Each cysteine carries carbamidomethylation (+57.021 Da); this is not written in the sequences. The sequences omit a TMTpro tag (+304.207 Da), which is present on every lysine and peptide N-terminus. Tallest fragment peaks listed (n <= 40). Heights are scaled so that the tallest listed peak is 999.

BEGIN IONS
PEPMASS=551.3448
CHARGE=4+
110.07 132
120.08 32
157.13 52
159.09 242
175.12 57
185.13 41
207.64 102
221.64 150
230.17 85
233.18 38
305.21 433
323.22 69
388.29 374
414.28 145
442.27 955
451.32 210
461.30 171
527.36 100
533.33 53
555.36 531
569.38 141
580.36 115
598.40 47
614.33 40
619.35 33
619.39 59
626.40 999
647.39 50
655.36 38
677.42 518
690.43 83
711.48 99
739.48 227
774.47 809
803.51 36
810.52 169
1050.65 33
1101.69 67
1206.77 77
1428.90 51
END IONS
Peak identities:
m/z 451.32: y1 +K
m/z 580.36: y2 +E
m/z 677.42: y3 +P
m/z 774.47: y4 +P
m/z 1206.77: y5 +K
m/z 442.27: b1 +H
m/z 221.64: b1^2
m/z 555.36: b2 +I
m/z 626.40: b3 +A
m/z 739.48: b4 +I
m/z 810.52: b5 +A
m/z 1428.90: b7 +WK
m/z 414.28: a1
m/z 527.36: a2
m/z 598.40: a3
m/z 711.48: a4
m/z 157.13: internal IA-28
m/z 185.13: internal IA
m/z 619.39: internal WK
m/z 690.43: internal AWK
m/z 803.51: internal IAWK
m/z 110.07: imm(H)
m/z 159.09: imm(W)
m/z 305.21: whole tag
Candidate: HIAIAWKPPEK
Probability: 0.99
Modified residues: only the fixed ones; Theoretical neutral mass: 2201.3506 Da; Precursor error: -0.2 ppm; Cleavages seen: 10 of 10; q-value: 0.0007; Species: Homo sapiens; Observed mass: 2201.350 Da; Residues the ladder does not order: none

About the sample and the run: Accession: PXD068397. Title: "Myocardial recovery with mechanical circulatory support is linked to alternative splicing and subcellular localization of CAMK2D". Organism of origin: Homo sapiens. Cleavage enzyme: trypsin. Instrument | Q Exactive HF-X. Fragment m/z values are singly charged equivalents where a charge could be assigned, and as recorded otherwise.